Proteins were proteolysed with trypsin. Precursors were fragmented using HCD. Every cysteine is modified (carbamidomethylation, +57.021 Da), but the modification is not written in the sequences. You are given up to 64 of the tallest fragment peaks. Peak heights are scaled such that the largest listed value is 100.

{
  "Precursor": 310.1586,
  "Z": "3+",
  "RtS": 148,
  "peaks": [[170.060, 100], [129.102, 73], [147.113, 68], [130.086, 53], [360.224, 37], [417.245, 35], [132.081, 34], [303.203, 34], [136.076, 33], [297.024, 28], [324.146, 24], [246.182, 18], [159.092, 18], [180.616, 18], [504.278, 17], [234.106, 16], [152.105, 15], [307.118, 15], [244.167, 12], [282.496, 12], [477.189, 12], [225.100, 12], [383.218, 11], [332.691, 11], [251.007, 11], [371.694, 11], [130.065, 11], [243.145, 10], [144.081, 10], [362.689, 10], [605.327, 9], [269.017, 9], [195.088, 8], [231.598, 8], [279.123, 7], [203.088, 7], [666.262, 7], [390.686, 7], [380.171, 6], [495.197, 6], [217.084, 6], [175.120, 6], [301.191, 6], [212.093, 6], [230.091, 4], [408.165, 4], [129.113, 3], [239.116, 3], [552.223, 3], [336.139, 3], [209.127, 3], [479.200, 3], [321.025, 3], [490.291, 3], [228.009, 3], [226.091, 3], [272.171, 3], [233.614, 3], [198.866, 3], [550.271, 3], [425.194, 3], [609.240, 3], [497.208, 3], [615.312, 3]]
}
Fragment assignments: 147.11 y1 +K, 246.18 y2 +V, 303.20 y3 +G, 152.11 y3²⁺, 360.22 y4 +G, 180.62 y4²⁺, 417.25 y5 +G, 209.13 y5²⁺, 504.28 y6 +S, 605.33 y7 +T, 371.69 y8²⁺ +H, 324.15 b2 +WH, 425.19 b3 +T, 129.10 y1-H2O, 130.09 y1-NH3, 362.69 y8-H2O²⁺, 159.09 immonium W
Matches: {"WHTSGGGVK": "99%"}
Calculated monoisotopic mass: 927.4563 Da; Precursor error: -2.5 ppm; Intensity explained: 48%; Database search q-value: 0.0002; Order taken from the database: none